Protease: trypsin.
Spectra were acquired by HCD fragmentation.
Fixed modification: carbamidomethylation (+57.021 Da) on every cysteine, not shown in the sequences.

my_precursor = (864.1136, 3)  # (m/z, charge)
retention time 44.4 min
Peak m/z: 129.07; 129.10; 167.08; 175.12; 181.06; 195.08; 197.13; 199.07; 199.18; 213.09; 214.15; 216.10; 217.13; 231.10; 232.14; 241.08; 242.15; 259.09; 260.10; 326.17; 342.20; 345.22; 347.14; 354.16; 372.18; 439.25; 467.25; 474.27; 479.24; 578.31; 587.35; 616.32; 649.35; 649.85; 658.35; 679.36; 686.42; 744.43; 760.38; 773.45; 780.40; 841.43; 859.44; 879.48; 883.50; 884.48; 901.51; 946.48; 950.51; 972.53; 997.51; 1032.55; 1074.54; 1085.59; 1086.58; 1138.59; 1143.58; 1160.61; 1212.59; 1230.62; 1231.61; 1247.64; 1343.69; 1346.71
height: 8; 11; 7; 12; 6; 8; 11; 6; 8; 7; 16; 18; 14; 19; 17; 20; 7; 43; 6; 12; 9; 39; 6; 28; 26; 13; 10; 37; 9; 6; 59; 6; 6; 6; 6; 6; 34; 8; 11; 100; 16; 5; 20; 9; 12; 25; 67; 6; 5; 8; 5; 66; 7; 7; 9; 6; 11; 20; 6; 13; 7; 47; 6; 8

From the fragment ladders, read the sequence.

Precursor record: m/z 864.1136 | charge 3+ | neutral mass 2589.319 Da.

From the C-terminus, the y series, with water plus one proton (19.018) as its origin:
y1 175.12: +156.10 = R
y2 232.14: +57.02 = G
y3 345.22: +113.08 = L/I
y4 474.27: +129.05 = E
y5 587.35: +113.08 = L/I
y6 686.42: +99.07 = V
y7 773.45: +87.03 = S
y8 901.51: +128.06 = Q
y9 1032.55: +131.04 = M
y10 1160.61: +128.06 = Q
y11 1247.64: +87.03 = S
y12 1346.71: +99.07 = V
From the last y ion up to MH+: 1243.62 = unidentified residues

For the b series, read from the N-terminus and start from a proton (1.007):
b2 259.09: +258.08 = maybe E + E
b3 372.18: +113.09 = L/I

The complement of y 1346.71 lies 872.44 from b 372.18: unidentified residues

That gives [258.08 Da]L[872.44 Da]VSQMQSVLELGR; these steps do not settle the rest. I and L are not distinguished.

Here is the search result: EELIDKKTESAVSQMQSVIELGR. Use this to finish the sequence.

EE accounts for the 258.08 gap (calc. 258.085).
IDKKTESA accounts for the 872.44 gap (calc. 872.460).
Whole peptide: calculated 2589.332 Da, measured 2589.319.

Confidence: high, 99%
Assignments: 175.12 y(1) | 232.14 y(2) | 345.22 y(3) | 474.27 y(4) | 587.35 y(5) | 686.42 y(6) | 773.45 y(7) | 901.51 y(8) | 1032.55 y(9) | 1160.61 y(10) | 1247.64 y(11) | 1346.71 y(12) | 259.09 b(2) | 372.18 b(3) | 1343.69 b(12) | 883.50 y(8)-H2O | 884.48 y(8)-NH3 | 1143.58 y(10)-NH3 | 241.08 b(2)-H2O | 354.16 b(3)-H2O | 467.25 b(4)-H2O | 231.10 a(2) | 216.10 SQ internal | 342.20 LID internal | 347.14 SQM internal